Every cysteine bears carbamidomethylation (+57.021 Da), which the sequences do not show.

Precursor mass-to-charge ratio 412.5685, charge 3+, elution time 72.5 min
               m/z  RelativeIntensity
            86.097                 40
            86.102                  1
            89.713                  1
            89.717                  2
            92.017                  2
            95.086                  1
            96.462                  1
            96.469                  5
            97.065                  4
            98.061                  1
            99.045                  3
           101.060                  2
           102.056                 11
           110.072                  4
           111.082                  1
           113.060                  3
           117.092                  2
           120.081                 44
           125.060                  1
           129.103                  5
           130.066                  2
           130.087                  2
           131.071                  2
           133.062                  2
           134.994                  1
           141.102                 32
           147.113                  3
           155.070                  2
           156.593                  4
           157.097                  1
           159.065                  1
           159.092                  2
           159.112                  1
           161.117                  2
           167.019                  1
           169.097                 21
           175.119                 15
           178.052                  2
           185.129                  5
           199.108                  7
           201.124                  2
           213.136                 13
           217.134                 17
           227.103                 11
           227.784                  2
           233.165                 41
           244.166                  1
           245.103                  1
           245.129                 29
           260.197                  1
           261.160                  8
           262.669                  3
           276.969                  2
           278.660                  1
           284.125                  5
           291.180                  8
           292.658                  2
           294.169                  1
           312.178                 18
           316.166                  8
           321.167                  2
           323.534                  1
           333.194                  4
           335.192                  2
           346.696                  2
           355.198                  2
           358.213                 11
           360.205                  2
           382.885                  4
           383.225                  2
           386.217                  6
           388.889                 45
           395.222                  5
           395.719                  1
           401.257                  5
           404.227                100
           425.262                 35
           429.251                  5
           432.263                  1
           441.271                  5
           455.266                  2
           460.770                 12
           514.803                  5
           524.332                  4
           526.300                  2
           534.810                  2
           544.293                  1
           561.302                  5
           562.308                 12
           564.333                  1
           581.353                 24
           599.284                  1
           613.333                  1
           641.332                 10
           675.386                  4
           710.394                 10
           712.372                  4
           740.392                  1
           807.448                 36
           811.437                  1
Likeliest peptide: APFIPEGVLHR (near certain)
Modified residues: none
Calculated mass: 1234.6822 Da
Error: +1.2 ppm
Explained intensity: 83%
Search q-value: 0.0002
Measured neutral mass: 1234.684 Da
Order not fixed by the main ion series: none
Ion assignments: 404.227 -> y7++ | 388.889 -> y10+++ | 120.081 -> Imm-F | 233.165 -> int(FI-CO) | 86.097 -> Imm-L/I | 807.448 -> y7 | 425.262 -> y3 | 141.102 -> a2 | 245.129 -> int(PF) | 581.353 -> y5 | 169.097 -> b2 | 312.178 -> y2 | 217.134 -> int(PF-CO) | 175.119 -> y1 | 213.136 -> y3++ | 460.770 -> y8++ | 227.103 -> int(PE) | 102.056 -> Imm-E | 358.213 -> int(PFI) | 710.394 -> y6 | 641.332 -> int(PFIPEG) | 261.160 -> int(FI) | 316.166 -> b3 | 291.180 -> y5++ | 199.108 -> int(PE-CO) | 129.103 -> int(GV-CO) | 429.251 -> b4 | 284.125 -> int(PEG) | 395.222 -> y7-H2O++ | 401.257 -> a4 | 156.593 -> y2++ | 110.072 -> Imm-H | 712.372 -> b7 | 524.332 -> y4 | 262.669 -> y4++ | 455.266 -> int(PFIP) | 526.300 -> b5 | 346.696 -> y6-H2O++ | 157.097 -> int(GV) | 811.437 -> b8 | 294.169 -> y2-H2O | 395.719 -> y7-NH3++

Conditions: Organisms in this study: Caenorhabditis briggsae and Pristionchus pacificus. Experimental condition: material: whole animals (gravid adults); genotype: wild type; treatment: IgG control (rabbit IgG); time: adult; extract: immunoprecipitation. The peptides come from proteins digested with trypsin. MS2 spectra: HCD, acquired on Q Exactive Plus.